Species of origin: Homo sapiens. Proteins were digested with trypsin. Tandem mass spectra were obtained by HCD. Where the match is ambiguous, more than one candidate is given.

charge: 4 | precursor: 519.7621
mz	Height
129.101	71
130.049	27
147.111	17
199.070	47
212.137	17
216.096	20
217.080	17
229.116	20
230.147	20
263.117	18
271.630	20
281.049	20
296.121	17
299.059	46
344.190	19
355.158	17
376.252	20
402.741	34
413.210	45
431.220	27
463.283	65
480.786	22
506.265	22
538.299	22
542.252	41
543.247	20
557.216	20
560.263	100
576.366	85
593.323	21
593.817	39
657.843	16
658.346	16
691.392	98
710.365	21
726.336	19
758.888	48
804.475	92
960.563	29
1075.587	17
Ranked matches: {"KSQSEPSEQDGVLDLSTKK": "almost certain"}
Modifications: none; Formula: C86H146N24O35; Calculated monoisotopic mass: 2075.0382 Da; Explained intensity: 88%; Protein: Ligand-dependent corepressor (LCOR, Q96JN0); Taxon: Homo sapiens; Measured neutral mass: 2075.019 Da; Order not shown by the fragments: K1-Q3, S7-Q9, G11-V12, T17-K18
Ion assignments:
| m/z | ion |
|---|---|
| 129.101 | y1-H2O |
| 147.111 | y1 |
| 199.070 | SE-H2O internal |
| 212.137 | TK-H2O internal |
| 216.096 | SQ internal |
| 217.080 | SE internal |
| 229.116 | LD internal |
| 230.147 | TK internal |
| 271.630 | b5-H2O^2 |
| 344.190 | b3 |
| 376.252 | y3 |
| 402.741 | y7^2 |
| 413.210 | b4-H2O |
| 431.220 | b4 |
| 463.283 | y4 |
| 480.786 | y9^2 |
| 506.265 | y14^3 |
| 538.299 | y10^2 |
| 542.252 | b5-H2O |
| 557.216 | PSEQD internal |
| 560.263 | b5 |
| 576.366 | y5 |
| 593.323 | y11-H2O^2 |
| 593.817 | y11-NH3^2 |
| 657.843 | y12-H2O^2 |
| 658.346 | y12-H2O^2 isotope |
| 691.392 | y6 |
| 710.365 | y13^2 |
| 726.336 | b7-H2O |
| 758.888 | y14^2 |
| 804.475 | y7 |
| 960.563 | y9 |
| 1075.587 | y10 |